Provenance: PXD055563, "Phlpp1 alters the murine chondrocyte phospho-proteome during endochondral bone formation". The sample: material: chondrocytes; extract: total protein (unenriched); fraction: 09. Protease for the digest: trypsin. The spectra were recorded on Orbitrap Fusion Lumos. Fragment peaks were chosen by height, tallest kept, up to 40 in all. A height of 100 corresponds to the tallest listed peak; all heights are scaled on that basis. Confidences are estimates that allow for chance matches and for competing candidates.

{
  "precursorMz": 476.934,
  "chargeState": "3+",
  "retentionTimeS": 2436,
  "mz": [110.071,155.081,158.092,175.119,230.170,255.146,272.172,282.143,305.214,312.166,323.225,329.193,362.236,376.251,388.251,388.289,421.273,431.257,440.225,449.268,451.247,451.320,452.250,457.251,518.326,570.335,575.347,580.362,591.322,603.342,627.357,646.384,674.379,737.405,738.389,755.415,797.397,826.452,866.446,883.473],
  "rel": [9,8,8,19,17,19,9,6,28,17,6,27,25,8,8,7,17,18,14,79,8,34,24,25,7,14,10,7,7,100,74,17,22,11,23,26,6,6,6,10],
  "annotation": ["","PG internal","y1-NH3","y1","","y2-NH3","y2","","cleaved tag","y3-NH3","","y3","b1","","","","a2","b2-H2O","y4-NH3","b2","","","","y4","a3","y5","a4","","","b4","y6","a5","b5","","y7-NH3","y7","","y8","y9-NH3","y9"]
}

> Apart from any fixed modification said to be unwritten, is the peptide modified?
Yes, the peptide is modified: a TMTpro tag on the N-terminus.

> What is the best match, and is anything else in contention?
1. (tmtpro)-GSPGAQGLQGPR - very high, 99%

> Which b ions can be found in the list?
b1, b2, b4 and b5.